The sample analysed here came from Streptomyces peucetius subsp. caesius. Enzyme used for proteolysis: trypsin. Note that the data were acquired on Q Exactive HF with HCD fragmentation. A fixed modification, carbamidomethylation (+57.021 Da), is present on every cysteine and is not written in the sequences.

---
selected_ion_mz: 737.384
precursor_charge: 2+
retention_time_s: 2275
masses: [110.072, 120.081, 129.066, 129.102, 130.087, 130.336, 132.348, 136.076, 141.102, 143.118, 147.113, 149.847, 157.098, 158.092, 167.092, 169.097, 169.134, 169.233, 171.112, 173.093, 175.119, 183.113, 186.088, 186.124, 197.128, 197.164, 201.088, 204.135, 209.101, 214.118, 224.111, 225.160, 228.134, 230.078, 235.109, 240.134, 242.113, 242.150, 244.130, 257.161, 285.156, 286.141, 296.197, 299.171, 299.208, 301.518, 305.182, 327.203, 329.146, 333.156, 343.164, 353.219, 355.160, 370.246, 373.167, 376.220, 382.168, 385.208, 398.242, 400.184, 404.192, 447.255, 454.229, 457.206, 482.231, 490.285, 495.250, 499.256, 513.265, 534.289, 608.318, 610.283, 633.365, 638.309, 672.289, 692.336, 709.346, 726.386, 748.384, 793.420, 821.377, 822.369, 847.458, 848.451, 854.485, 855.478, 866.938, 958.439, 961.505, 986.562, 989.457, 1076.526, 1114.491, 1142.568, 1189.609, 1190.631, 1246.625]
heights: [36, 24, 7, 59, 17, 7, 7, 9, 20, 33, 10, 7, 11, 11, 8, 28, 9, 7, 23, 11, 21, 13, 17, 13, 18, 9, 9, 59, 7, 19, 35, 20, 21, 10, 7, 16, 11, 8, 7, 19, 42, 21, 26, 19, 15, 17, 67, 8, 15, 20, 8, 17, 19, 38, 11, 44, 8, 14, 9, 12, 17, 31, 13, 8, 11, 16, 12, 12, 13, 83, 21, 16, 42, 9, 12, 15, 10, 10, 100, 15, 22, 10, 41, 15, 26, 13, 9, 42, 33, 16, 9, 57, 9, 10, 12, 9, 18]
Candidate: not identified